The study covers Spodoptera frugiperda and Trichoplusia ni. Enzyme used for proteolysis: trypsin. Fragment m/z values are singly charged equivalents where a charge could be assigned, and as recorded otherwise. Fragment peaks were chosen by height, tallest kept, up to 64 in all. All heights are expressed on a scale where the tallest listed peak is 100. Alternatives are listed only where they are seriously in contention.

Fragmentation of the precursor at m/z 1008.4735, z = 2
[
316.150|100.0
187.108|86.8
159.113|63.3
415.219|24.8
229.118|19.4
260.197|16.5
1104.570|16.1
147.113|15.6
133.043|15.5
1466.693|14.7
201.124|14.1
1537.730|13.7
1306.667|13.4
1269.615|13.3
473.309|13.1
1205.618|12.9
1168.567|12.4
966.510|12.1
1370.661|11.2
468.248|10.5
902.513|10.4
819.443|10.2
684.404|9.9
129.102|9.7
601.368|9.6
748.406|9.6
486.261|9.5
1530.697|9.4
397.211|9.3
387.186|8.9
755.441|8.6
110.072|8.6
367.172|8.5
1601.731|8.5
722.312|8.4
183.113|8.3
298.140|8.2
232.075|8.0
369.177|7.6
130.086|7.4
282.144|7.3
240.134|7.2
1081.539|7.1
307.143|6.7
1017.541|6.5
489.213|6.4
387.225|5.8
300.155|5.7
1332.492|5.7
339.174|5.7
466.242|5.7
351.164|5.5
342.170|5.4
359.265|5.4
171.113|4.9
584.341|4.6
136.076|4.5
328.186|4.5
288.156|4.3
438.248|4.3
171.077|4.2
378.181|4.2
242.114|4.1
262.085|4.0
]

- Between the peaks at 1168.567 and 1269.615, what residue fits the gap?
  A difference of 101.048 is observed; it matches threonine (T), residue mass 101.048.

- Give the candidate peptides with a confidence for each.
  SVEVAC[Carbamidomethyl]TTSDFAM[Oxidation]QNVLK
P(correct): 99%

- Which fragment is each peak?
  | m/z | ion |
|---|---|
| 129.102 | y1-H2O |
| 130.086 | y1-NH3 |
| 133.043 | immonium C(cam) |
| 147.113 | y1 |
| 159.113 | a2 |
| 171.113 | internal VA |
| 187.108 | b2 |
| 201.124 | internal VE-CO |
| 229.118 | internal VE |
| 232.075 | internal AC[Carbamidomethyl] |
| 260.197 | y2 |
| 262.085 | internal C[Carbamidomethyl]T |
| 282.144 | internal EVA-H2O |
| 288.156 | a3 |
| 298.140 | b3-H2O |
| 300.155 | internal EVA |
| 316.150 | b3 |
| 328.186 | internal VEV |
| 359.265 | y3 |
| 387.225 | a4 |
| 397.211 | b4-H2O |
| 415.219 | b4 |
| 468.248 | b5-H2O |
| 473.309 | y4 |
| 486.261 | b5 |
| 489.213 | internal M[Oxidation]QNV |
| 584.341 | y5-NH3 |
| 601.368 | y5 |
| 684.404 | y6-CH4SO |
| 748.406 | y6 |
| 755.441 | y7-CH4SO |
| 819.443 | y7 |
| 902.513 | y8-CH4SO |
| 966.510 | y8 |
| 1017.541 | y9-CH4SO |
| 1081.539 | y9 |
| 1104.570 | y10-CH4SO |
| 1168.567 | y10 |
| 1205.618 | y11-CH4SO |
| 1269.615 | y11 |
| 1306.667 | y12-CH4SO |
| 1370.661 | y12 |
| 1466.693 | y13-CH4SO |
| 1530.697 | y13 |
| 1537.730 | y14-CH4SO |
| 1601.731 | y14 |

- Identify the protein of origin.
  RNA-binding protein NOB1 (LOC118274296, A0A2H1VJX2, Spodoptera frugiperda), residues 249 to 266.

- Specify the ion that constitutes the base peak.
  At m/z 316.150 the ion is b3, which denotes the first 3 residues (SVE), charge 1+.

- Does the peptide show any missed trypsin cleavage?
  The peptide contains none.

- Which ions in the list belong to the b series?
  b2, b3, b4 and b5.